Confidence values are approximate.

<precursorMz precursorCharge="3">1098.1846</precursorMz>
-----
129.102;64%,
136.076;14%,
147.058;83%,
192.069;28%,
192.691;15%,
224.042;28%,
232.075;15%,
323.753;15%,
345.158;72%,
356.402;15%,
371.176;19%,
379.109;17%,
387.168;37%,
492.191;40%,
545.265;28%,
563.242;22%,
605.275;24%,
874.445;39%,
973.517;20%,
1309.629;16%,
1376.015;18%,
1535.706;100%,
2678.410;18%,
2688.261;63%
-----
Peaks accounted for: y1-H2O at 129.10 | immonium Y at 136.08 | GC[+71.0371] internal at 232.08 | b3 at 345.16 | GC[+71.0371]M[+15.9949] internal at 379.11 | b4 at 492.19 | b5 at 605.28 | y11 at 1309.63 | y13 at 1535.71 | y24 at 2688.26
Possible sequences:
1. IGC[+71.0371]M[+15.9949]IAATTTYPMTSKPEDVFAAMENERK	60%
2. another sequence or form	40%

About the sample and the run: Organism of origin: Bacillus subtilis subsp. subtilis str. 168. Experimental condition: strain: 168. Protein digestion was performed with trypsin. Source instrument: Q Exactive.